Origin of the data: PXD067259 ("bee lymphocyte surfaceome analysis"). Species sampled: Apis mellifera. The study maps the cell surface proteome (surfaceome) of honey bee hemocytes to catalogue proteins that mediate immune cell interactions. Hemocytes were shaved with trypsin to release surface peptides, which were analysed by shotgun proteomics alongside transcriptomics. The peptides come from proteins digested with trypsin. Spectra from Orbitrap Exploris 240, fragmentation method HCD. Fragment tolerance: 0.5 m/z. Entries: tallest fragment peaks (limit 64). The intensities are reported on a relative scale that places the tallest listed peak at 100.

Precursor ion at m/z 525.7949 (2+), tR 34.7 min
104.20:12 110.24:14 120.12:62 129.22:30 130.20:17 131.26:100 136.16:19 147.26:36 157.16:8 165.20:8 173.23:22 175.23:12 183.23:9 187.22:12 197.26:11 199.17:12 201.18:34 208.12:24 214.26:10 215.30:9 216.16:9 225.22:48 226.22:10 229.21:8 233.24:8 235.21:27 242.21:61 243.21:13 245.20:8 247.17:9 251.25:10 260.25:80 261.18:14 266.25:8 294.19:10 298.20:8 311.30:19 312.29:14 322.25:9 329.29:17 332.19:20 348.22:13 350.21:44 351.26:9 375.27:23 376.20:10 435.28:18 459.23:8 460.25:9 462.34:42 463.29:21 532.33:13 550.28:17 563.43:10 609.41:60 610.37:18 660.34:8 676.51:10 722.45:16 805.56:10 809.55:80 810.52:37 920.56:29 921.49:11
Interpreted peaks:
147.26	y1 +K
260.25	y2 +L
375.27	y3 +D
462.34	y4 +S
609.41	y5 +F
722.45	y6 +I
809.55	y7 +S
242.21	b2 +LQ
329.29	b3 +S
676.51	b6 +IFS
129.22	y1-H2O
920.56	y8-NH3
225.22	b2-NH3
311.30	b3-H2O
214.26	a2
120.12	immonium F
610.37	y5 iso1
810.52	y7 iso1
921.49	y8-NH3 iso1
Top hit: LQSIFSDLK - 99%
Mods: none; Chemical formula: C48H79N11O15; Precursor error: -0.4 ppm; Matched intensity: 50%; Cleavages seen: 7 of 8; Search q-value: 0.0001; Neutral mass: 1049.575 Da; Order taken from the database: L1-Q2